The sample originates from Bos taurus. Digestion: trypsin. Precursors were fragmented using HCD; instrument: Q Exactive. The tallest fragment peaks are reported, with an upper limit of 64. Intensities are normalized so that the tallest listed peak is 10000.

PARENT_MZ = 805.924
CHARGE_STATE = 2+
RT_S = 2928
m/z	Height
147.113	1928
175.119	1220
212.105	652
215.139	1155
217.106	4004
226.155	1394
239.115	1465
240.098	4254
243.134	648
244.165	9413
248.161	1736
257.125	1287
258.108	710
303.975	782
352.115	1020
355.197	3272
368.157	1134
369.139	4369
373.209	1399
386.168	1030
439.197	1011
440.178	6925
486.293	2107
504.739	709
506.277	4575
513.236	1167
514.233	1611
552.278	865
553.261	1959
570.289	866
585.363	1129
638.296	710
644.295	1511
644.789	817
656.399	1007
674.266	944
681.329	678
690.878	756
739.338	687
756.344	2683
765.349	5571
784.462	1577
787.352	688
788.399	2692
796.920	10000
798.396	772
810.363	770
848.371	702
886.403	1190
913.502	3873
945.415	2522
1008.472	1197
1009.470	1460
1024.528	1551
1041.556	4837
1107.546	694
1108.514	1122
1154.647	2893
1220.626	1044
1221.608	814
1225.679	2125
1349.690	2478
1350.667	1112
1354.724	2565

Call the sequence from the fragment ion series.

The precursor ion at m/z 805.924 carries charge 2+, so its neutral mass is 1609.833 Da.

y ladder as read from the C-terminus, with water plus a proton (19.018) as the base:
y1 147.113: +128.095 = K
y2 244.165: +97.052 = P
y3 373.209: +129.044 = E
y4 486.293: +113.084 = L/I
y5 585.363: +99.070 = V
y6 656.399: +71.036 = A
y7 784.462: +128.063 = Q
y8 913.502: +129.040 = E
y9 1041.556: +128.054 = Q
y10 1154.647: +113.091 = L/I
y11 1225.679: +71.032 = A
y12 1354.724: +129.045 = E
Last y ion to whole peptide (MH+): 256.12 = a mass that would fit Q + Q

Beginning at a proton (1.007), read the b ions from the N-terminus:
b2 257.125: +256.118 = a mass that would fit Q + Q
b3 386.168: +129.043 = E
b5 570.289: +184.121 = maybe A + L/I; order not shown

From these steps alone: {256.118}EALQEQAVLEPK. Read L as L or I.

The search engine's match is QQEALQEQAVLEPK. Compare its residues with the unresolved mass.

256.118: QQ, 256.117 by calculation
Its calculated mass is 1609.831 Da, and the precursor gives 1609.833.

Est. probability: 99%
Peaks accounted for: 147.113 y1 | 215.139 int LE-CO | 226.155 y2-H2O | 239.115 b2-H2O | 240.098 b2-NH3 | 243.134 int LE | 244.165 y2 | 257.125 b2 | 258.108 int QE | 355.197 y3-H2O | 368.157 b3-H2O | 369.139 b3-NH3 | 373.209 y3 | 386.168 b3 | 439.197 b4-H2O | 440.178 b4-NH3 | 486.293 y4 | 552.278 b5-H2O | 553.261 b5-NH3 | 570.289 b5 | 585.363 y5 | 656.399 y6 | 681.329 b6-NH3 | 784.462 y7 | 796.920 parent-H2O++ | 810.363 b7-NH3 | 913.502 y8 | 1008.472 b9-H2O | 1009.470 b9-NH3 | 1024.528 y9-NH3 | 1041.556 y9 | 1107.546 b10-H2O | 1154.647 y10 | 1220.626 b11-H2O | 1221.608 b11-NH3 | 1225.679 y11 | 1350.667 b12-NH3 | 1354.724 y12